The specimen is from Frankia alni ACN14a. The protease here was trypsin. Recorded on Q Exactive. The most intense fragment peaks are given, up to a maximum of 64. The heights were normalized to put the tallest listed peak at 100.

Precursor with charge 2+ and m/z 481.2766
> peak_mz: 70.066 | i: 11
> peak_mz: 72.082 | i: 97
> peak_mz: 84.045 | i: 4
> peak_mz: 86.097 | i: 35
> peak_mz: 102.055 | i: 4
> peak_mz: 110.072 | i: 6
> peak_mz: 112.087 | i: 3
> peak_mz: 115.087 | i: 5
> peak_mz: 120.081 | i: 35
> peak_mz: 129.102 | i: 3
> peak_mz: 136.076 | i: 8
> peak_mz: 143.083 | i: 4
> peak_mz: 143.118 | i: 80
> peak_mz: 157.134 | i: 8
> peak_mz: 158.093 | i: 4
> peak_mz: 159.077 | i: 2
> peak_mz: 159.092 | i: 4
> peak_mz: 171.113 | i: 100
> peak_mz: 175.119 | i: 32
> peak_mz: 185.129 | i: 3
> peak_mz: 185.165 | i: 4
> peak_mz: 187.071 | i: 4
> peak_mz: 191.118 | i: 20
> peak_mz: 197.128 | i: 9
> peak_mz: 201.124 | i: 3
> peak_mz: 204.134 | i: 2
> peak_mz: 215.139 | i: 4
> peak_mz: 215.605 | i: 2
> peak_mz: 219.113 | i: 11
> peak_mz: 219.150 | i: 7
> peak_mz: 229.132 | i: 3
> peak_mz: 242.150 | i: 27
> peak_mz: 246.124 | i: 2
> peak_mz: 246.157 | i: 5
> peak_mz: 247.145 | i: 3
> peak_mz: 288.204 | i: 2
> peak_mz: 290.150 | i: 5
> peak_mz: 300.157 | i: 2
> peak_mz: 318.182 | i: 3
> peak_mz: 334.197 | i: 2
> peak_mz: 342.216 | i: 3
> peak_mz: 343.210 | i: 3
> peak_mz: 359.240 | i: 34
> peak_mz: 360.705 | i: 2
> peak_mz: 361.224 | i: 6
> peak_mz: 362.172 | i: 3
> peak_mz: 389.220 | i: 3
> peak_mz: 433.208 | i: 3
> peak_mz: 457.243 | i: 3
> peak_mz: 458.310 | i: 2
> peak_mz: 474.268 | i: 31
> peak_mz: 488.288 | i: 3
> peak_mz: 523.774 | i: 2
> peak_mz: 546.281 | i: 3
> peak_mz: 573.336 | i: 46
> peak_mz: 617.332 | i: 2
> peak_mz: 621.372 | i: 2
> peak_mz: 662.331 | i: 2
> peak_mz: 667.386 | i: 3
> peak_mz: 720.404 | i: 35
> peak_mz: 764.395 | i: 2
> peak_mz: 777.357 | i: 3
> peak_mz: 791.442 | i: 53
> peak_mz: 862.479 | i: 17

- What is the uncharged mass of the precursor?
  A neutral mass of 960.539 Da follows from (m/z − 1.00728) × 2.

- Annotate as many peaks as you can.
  {"V immonium": 72.082, "L/I immonium": 86.097, "R-NH3 immonium": 112.087, "internal-AA-CO": 115.087, "F immonium": 120.081, "internal-AA": 143.083, "a_2": 143.118, "internal-LA-CO": 157.134, "y_1-NH3": 158.093, "b_2": 171.113, "y_1": 175.119, "internal-LA": 185.129, "internal-AF-CO": 191.118, "internal-AF": 219.113, "internal-FV-CO": 219.150, "y_2-NH3": 229.132, "b_3": 242.150, "y_2": 246.157, "internal-FV": 247.145, "internal-AAF": 290.150, "internal-DLA": 300.157, "internal-AFV": 318.182, "y_3-NH3": 342.216, "y_3": 359.240, "y_6++": 360.705, "a_4": 361.224, "internal-FVD": 362.172, "b_4": 389.220, "internal-AFVD": 433.208, "y_4-NH3": 457.243, "y_4": 474.268, "b_5": 488.288, "y_5": 573.336, "y_6": 720.404, "y_7": 791.442, "y_8": 862.479}

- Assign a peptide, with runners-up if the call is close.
  VAAFVDLAR
Match probability: 99%
Lower-ranked matches: nothing close

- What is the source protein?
  HD domain-containing protein (FRAAL0928, Q0RS71), residues 37 to 45.